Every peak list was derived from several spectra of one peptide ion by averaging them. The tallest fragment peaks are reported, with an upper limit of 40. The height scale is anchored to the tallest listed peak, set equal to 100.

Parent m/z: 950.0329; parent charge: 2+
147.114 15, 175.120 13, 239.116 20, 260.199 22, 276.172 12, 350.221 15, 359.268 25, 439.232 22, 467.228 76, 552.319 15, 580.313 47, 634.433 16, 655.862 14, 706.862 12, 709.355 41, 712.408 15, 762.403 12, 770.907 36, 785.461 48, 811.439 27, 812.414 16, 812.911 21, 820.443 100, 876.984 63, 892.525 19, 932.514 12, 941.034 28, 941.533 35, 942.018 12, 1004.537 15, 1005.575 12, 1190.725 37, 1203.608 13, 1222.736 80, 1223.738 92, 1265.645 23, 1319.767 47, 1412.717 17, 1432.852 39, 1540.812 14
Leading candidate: DTLHLEGKELEFKVIK
Confidence: 0.99
Modifications: none
Elemental formula: C87H143N21O26
Protein match: Small ribosomal subunit protein bS1 (rpsA, P0AG67)
Taxon: Escherichia coli
Residues whose order the peaks leave open: T2-L3, G7-E11
Peak identities: b14^2 820.443; b4 467.228; b15^2 876.984; y13^2 785.461; b5 580.313; y11 1319.767; b6 709.355; y12 1432.852; y10 1190.725; b13^2 770.907; precursor-NH3^2 941.533; precursor-H2O^2 941.034; b14-H2O^2 811.439; y3 359.268; b11 1265.645; y2 260.199; b8-NH3^2 439.232; y15^2 892.525; b12 1412.717; y5 634.433; y1 147.114; a5 552.319; b13 1540.812; b12^2 706.862; internal-FK 276.172; b13-NH3^2 762.403; precursor-NH3^2 iso1 942.018

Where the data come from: Sample origin: Escherichia coli. Fragmentation | HCD.